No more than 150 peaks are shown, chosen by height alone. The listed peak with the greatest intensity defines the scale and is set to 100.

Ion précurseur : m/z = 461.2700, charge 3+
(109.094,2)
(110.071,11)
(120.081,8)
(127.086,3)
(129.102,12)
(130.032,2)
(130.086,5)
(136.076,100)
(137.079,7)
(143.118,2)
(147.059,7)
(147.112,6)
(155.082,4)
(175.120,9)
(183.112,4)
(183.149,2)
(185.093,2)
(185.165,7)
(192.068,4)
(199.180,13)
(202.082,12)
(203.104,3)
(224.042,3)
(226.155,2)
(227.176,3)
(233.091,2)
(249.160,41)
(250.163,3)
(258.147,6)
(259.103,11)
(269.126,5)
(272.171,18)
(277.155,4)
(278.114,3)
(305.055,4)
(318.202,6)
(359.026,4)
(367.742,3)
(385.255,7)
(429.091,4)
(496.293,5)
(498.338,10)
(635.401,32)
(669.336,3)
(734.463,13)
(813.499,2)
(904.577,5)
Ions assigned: 175.12 y1 +R, 272.17 y2 +P, 385.26 y3 +L, 498.34 y4 +I, 635.40 y5 +H, 318.20 y5^2+, 734.46 y6 +V, 367.74 y6^2+, 904.58 y8 +GL, 277.16 b2 +LY, 249.16 a2, 199.18 internal-IL-28, 202.08 internal-NS, 227.18 internal-IL, 258.15 internal-SGL, 259.10 internal-NSG, 278.11 internal-YN, 110.07 immonium H, 136.08 immonium Y, 137.08 immonium Y iso1, 250.16 a2 iso1
ID: LYNSGLVHILPR, 0.99
Modified residues: none
Calculated monoisotopic mass: 1380.7878 Da
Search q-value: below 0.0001
Protein: Acetolactate synthase large subunit (ilvB, P37251)
Species: Bacillus subtilis
Stretches of unproven order: L1-Y2, N3-S4, G5-L6

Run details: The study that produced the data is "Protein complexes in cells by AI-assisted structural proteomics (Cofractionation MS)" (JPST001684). The sample was prepared from Bacillus subtilis subsp. subtilis str. 168. Recorded for this sample: strain: 168. Digestion protease: trypsin. Spectra were acquired on Q Exactive.